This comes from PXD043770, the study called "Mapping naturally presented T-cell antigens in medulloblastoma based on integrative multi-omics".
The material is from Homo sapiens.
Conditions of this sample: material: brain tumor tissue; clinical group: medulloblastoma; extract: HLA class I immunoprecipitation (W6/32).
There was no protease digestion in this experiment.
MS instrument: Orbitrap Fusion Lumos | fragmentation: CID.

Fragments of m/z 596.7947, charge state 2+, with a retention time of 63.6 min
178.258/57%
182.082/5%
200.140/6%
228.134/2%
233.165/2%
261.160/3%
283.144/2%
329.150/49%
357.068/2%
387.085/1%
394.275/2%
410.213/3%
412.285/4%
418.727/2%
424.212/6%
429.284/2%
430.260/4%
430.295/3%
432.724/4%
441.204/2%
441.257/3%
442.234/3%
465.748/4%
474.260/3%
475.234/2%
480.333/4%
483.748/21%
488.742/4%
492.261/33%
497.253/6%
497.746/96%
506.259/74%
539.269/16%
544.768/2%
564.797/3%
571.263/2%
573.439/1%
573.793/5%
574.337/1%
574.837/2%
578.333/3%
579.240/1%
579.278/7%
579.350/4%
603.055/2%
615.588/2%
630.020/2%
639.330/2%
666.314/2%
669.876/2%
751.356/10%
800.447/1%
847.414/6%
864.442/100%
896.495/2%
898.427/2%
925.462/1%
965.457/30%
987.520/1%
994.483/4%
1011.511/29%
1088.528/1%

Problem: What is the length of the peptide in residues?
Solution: 9 residues in total.

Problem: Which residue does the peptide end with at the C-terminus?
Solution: Residue: tyrosine (Y).

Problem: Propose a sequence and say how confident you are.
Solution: NLGRM[Oxidation]YLFY (confidence 99%)

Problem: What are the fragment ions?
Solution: y1 (182.08), y2 (329.15), y3 (442.23), y7 (965.46), b2 (228.13), b4 (441.26), b6 (751.36), b7 (864.44), b7^2 (432.72), b8 (1011.51), b8^2 (506.26), b5-NH3 (571.26), b7-CH4SO (800.45), b7-NH3 (847.41), b7-NH3^2 (424.21), b8-NH3 (994.48), b8-H2O^2 (497.25), b8-NH3^2 (497.75), a2 (200.14), precursor-CH4SO^2 (564.80), int. LF-CO (233.17), int. LF (261.16)